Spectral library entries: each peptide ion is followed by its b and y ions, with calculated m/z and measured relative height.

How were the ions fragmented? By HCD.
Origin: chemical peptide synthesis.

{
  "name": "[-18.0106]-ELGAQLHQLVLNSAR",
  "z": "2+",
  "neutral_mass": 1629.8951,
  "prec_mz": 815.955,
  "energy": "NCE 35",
  "peaks": [[175.12, 37, "y1"], [225.12, 13, "b2"], [246.16, 8, "y2"], [282.14, 22, "b3"], [333.19, 17, "y3"], [353.18, 87, "b4"], [447.23, 31, "y4"], [481.24, 65, "b5"], [519.30, 46, "y9^2"], [560.32, 57, "y5"], [575.84, 7, "y10^2"], [594.32, 21, "b6"], [639.87, 2, "y11^2"], [659.38, 48, "y6"], [675.39, 4, "y12^2"], [703.90, 6, "y13^2"], [731.38, 28, "b7"], [772.47, 75, "y7"], [859.44, 30, "b8"], [900.53, 100, "y8"], [972.53, 20, "b9"], [1037.59, 92, "y9"], [1071.59, 13, "b10"], [1150.67, 28, "y10"], [1184.68, 3, "b11"], [1278.73, 5, "y11"], [1298.72, 2, "b12"], [1385.75, 1, "b13"]]
}

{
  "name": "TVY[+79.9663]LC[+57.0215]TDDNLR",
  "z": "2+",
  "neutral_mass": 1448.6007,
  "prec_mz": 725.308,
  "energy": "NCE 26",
  "peaks": [[175.12, 6, "y1"], [201.12, 38, "b2"], [288.20, 2, "y2"], [402.25, 6, "y3"], [444.15, 54, "b3"], [447.19, 6, "y7^2"], [517.27, 7, "y4"], [557.24, 22, "b4"], [625.25, 10, "y9^2"], [632.30, 14, "y5"], [674.78, 10, "y10^2"], [733.35, 34, "y6"], [893.38, 60, "y7"], [1006.46, 52, "y8"], [1249.49, 100, "y9"]]
}

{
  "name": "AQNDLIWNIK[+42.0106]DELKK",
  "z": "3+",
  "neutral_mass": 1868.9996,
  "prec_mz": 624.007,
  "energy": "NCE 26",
  "peaks": [[147.11, 2, "y1"], [200.10, 25, "b2"], [275.21, 2, "y2"], [314.15, 2, "b3"], [388.29, 1, "y3"], [401.74, 1, "y6^2"], [429.17, 2, "b4"], [458.28, 2, "y7^2"], [515.30, 3, "y8^2"], [517.33, 3, "y4"], [542.26, 2, "b5"], [608.34, 21, "y9^2"], [632.36, 4, "y5"], [655.34, 2, "b6"], [664.88, 18, "y10^2"], [721.42, 13, "y11^2"], [778.94, 17, "y12^2"], [802.47, 9, "y6"], [835.96, 100, "y13^2"], [899.99, 2, "y14^2"], [915.55, 5, "y7"], [1029.59, 10, "y8"], [1215.67, 15, "y9"], [1328.76, 3, "y10"]]
}

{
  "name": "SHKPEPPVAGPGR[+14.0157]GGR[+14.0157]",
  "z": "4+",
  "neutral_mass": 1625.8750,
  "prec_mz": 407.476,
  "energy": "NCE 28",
  "peaks": [[189.13, 3, "y1"], [225.10, 22, "b2"], [225.63, 1, "b4^2"], [290.15, 1, "b5^2"], [303.18, 1, "y3"], [314.19, 2, "y6^2"], [317.85, 13, "y10^3"], [338.67, 22, "b6^2"], [342.70, 10, "y7^2"], [350.21, 19, "y11^3"], [353.19, 5, "b3"], [378.22, 61, "y8^2"], [387.20, 10, "b7^2"], [427.75, 31, "y9^2"], [436.73, 3, "b8^2"], [450.25, 3, "b4"], [468.27, 4, "y14^3"], [476.28, 100, "y10^2"], [524.80, 20, "y11^2"], [579.29, 9, "b5"], [676.34, 4, "b6"]]
}

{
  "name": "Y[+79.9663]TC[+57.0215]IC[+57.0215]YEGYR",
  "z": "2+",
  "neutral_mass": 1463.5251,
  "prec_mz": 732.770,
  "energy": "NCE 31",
  "peaks": [[175.12, 15, "y1"], [338.18, 3, "y2"], [345.08, 18, "b2"], [395.20, 23, "y3"], [505.12, 29, "b3"], [524.25, 16, "y4"], [560.73, 4, "y8^2"], [611.26, 3, "y9^2"], [687.31, 29, "y5"], [847.34, 100, "y6"], [960.42, 41, "y7"], [1120.46, 33, "y8"]]
}